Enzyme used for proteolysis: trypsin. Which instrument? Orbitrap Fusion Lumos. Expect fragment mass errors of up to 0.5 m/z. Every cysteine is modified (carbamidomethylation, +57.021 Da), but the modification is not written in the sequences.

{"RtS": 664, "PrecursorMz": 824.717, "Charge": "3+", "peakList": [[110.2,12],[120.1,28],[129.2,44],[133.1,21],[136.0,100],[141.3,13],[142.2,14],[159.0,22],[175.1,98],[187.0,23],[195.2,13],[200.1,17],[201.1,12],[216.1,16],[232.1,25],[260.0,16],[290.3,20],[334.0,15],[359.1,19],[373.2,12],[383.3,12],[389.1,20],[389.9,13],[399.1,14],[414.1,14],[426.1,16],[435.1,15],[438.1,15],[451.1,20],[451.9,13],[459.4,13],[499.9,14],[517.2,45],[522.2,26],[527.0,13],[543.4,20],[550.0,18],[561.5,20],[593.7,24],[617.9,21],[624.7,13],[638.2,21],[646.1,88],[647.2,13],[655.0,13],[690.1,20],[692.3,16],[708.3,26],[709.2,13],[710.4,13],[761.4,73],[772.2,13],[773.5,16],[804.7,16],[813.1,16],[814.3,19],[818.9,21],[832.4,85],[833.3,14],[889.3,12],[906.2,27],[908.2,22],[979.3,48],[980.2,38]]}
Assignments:
m/z 175.1: y1
m/z 389.1: y3
m/z 195.2: y3²⁺
m/z 517.2: y4
m/z 646.1: y5
m/z 761.4: y6
m/z 832.4: y7
m/z 979.3: y8
m/z 187.0: b2
m/z 451.1: b4
m/z 708.3: b6
m/z 906.2: b8
m/z 561.5: b10²⁺
m/z 617.9: b11²⁺
m/z 814.3: y7-H2O
m/z 159.0: a2
m/z 290.3: y2 or b5²⁺
m/z 818.9: parent-H2O³⁺
m/z 120.1: imm F
m/z 136.0: imm Y
m/z 647.2: y5+i
m/z 709.2: b6+i
m/z 833.3: y7+i
m/z 980.2: y8+i
Ranked matches:
1. DAYTKEPTTNICVFADEQVDR [secure]
Formula: C105H162N28O39S
Theoretical neutral mass: 2471.1275 Da
Precursor neutral mass: 2471.129 Da
Residues the ladder does not order: D1-A2, Y3-T4, K5-E6, P7-T8, T9-N10, C12-V13, V19-D20